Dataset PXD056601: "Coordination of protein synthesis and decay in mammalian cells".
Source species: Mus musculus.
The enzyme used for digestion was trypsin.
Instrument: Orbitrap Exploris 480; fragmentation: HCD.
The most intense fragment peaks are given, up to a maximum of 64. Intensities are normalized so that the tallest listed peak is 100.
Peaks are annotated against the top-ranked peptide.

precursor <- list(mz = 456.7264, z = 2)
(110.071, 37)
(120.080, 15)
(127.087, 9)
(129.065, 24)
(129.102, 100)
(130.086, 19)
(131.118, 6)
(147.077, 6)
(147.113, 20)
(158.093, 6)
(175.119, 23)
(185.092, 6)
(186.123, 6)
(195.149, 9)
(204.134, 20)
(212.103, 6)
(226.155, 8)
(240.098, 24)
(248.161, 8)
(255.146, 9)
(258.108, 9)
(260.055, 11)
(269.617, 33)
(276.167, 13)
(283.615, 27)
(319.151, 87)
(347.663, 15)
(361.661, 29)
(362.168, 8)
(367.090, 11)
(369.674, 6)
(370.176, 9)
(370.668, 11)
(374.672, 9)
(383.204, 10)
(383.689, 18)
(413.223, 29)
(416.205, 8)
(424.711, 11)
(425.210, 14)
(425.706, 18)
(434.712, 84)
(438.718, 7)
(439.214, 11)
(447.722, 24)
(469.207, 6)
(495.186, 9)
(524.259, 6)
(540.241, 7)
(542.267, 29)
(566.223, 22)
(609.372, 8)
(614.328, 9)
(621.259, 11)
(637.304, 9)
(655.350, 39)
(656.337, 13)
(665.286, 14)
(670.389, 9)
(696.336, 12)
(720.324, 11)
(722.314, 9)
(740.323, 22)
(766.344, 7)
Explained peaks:
y1 +R	175.119
y2 +T	276.167
y3 +H	413.223
y4 +E	542.267
y5 +L	655.350
b2 +EQ	258.108
b5²⁺ +LEH	319.151
b6²⁺ +T	369.674
y1-NH3	158.093
y4-H2O	524.259
y6-H2O²⁺	383.204
b2-H2O	240.098
b6-H2O	720.324
parent-H2O²⁺	447.722
imm(H)	110.071
Putative IDs:
1) EQLEHTR | very likely
PTMs: none; Molecular formula: C37H61N13O14; Calculated mass: 911.4461 Da; Share of listed intensity explained: 31%; Cleavages seen: 5 of 6; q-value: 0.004; Neutral mass: 911.438 Da